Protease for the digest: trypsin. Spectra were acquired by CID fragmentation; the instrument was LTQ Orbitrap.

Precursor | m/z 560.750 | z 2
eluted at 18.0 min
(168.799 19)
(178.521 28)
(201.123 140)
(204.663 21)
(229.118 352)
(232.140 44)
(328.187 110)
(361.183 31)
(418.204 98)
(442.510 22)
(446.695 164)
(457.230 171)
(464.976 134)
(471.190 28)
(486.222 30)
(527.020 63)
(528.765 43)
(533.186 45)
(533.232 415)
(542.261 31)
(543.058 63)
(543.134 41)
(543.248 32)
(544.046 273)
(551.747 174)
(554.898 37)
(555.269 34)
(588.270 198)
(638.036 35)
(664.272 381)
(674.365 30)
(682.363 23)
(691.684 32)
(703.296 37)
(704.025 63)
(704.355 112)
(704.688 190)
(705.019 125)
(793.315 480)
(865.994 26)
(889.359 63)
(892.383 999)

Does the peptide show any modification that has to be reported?
Yes, this peptide has deamidation on N6.

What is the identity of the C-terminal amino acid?
Arginine, written R.

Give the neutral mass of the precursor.
The neutral mass is 1119.485 Da, from (m/z − 1.00728) × 2.

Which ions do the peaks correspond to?
a2+ 201.123; b2+ 229.118; y2+ 232.140; b3+ 328.187; y3+ 361.183; y4+ 418.204; y8++ 446.695; b4+ 457.230; y5+ 533.232; p-H2O++ 551.747; b5+ 588.270; y6+ 664.272; b6+ 703.296; y7+ 793.315; b8+ 889.359; y8+ 892.383

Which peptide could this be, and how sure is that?
VEVEMN(deam)GEGR
Confidence: firm